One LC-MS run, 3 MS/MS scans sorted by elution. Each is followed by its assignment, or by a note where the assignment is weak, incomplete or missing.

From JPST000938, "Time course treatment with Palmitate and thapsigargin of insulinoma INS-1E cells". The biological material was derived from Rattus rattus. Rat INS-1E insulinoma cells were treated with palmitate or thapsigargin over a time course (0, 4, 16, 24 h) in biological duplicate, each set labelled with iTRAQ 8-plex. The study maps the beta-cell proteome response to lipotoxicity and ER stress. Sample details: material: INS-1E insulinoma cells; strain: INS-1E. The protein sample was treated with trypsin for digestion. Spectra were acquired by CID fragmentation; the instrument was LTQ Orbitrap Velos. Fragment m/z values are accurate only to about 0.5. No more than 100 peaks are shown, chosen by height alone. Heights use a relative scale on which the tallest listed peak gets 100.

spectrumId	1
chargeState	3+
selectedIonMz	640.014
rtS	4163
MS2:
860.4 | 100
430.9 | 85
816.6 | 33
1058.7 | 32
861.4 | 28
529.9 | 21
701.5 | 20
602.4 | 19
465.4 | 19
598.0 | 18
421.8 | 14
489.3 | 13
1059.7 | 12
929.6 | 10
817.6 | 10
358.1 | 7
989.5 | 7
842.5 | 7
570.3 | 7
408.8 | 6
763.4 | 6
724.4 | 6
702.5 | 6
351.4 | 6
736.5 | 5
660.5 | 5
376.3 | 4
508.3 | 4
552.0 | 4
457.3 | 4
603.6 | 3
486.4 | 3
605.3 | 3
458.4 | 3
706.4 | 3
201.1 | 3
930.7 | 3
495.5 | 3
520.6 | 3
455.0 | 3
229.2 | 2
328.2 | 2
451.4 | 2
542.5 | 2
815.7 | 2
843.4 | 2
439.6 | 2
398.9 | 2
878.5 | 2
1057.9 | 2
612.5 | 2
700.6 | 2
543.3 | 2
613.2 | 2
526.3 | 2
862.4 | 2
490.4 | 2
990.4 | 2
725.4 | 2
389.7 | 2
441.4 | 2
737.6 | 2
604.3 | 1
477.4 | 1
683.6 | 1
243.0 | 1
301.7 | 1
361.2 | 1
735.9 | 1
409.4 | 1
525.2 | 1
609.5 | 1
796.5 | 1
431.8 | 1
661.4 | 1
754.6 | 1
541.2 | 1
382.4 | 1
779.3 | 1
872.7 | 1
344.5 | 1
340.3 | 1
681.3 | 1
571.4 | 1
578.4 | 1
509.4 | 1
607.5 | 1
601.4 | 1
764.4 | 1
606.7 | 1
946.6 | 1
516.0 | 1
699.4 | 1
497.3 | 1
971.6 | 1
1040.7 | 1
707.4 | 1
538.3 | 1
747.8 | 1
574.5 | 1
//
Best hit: no reliable match
Neutral mass: 1917.020 Da

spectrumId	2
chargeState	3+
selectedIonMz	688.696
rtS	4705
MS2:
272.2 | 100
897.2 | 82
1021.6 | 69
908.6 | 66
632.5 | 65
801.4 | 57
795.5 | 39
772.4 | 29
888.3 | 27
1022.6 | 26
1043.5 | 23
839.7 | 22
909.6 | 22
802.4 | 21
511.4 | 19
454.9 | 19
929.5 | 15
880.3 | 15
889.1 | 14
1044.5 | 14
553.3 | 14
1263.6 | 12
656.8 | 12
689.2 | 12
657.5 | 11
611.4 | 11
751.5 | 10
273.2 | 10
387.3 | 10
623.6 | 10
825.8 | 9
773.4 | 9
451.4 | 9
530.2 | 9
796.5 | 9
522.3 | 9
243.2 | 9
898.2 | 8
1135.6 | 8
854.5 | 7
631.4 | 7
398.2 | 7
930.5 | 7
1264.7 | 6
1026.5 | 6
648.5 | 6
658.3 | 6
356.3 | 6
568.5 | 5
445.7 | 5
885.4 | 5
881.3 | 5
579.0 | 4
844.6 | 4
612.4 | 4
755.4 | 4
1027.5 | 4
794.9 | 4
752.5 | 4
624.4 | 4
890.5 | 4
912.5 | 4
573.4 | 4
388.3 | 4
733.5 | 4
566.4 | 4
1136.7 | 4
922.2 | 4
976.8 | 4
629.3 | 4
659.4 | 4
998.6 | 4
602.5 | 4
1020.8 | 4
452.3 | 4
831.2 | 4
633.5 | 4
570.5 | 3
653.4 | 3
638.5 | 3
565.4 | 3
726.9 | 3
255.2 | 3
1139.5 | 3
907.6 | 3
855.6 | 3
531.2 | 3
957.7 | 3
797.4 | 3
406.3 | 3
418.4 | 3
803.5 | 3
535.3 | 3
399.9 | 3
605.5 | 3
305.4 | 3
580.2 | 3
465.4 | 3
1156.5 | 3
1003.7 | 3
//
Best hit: (+304.21)-TM(+15.99)LELINQLD(-18.01)GFDPR
Confidence in the match: more likely than not
Neutral mass: 2063.066 Da
Ion assignments: y(2) 272.2 | y(3) 387.3 | y(7) 801.4 | y(8) 929.5 | y(8)^2 465.4 | y(9) 1043.5 | y(9)^2 522.3 | y(10) 1156.5 | y(10)^2 579.0 | b(1) 406.3 | b(2) 553.3 | b(4) 795.5 | b(5) 908.6 | b(5)^2 454.9 | b(6) 1021.6 | b(6)^2 511.4 | b(7) 1135.6 | b(8) 1263.6 | b(8)^2 632.5 | b(12)^2 839.7 | b(13)^2 897.2 | b(2)-18 535.3 | b(5)-18 890.5 | b(8)-18^2 623.6 | a(3) 638.5 | b(4) 13C 796.5 | y(7) 13C 802.4 | b(5) 13C 909.6 | y(8) 13C 930.5 | b(6) 13C 1022.6 | y(9) 13C 1044.5 | b(7) 13C 1136.7 | b(8) 13C 1264.7

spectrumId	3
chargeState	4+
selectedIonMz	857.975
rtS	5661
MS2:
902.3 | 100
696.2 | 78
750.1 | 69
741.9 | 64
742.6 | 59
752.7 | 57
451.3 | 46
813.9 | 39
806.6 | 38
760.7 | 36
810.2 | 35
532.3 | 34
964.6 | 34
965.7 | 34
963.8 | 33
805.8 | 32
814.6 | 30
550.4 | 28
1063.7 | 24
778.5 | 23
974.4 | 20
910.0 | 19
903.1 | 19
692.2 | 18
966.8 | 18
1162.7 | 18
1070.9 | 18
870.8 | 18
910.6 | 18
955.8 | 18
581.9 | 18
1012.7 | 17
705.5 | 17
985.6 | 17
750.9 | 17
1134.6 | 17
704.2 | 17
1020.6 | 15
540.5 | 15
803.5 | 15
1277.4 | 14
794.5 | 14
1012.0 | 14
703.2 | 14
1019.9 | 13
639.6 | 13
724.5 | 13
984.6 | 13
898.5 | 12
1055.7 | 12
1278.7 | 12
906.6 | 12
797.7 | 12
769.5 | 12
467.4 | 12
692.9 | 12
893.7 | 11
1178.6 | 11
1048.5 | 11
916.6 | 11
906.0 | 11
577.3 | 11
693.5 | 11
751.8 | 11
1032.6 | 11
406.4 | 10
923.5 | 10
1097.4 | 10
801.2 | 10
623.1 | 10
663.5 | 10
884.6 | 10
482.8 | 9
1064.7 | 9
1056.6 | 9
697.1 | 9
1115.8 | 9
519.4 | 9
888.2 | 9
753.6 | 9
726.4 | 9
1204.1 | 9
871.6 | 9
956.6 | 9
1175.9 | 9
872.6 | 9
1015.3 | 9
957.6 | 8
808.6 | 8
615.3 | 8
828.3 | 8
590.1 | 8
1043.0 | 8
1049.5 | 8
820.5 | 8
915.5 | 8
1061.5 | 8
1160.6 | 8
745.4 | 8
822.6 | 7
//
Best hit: (+304.21)-TISSSLAVVDLIDAIQP(+15.99)GC(+57.02)INYDLVK(+304.21)
Confidence in the match: about even
Neutral mass: 3427.871 Da
Ion assignments: y(1) 451.3 | y(2) 550.4 | y(3) 663.5 | y(4) 778.5 | y(6) 1055.7 | y(10)^2 750.1 | y(11)^2 813.9 | y(13)^2 906.0 | y(14)^2 963.8 | b(2) 519.4 | b(7) 964.6 | b(8) 1063.7 | b(9) 1162.7 | b(13)^2 810.2 | b(15)^2 902.3 | y(5)-18 923.5 | y(9)^2 or b(4) 693.5 | y(6) 13C 1056.6 | b(8) 13C 1064.7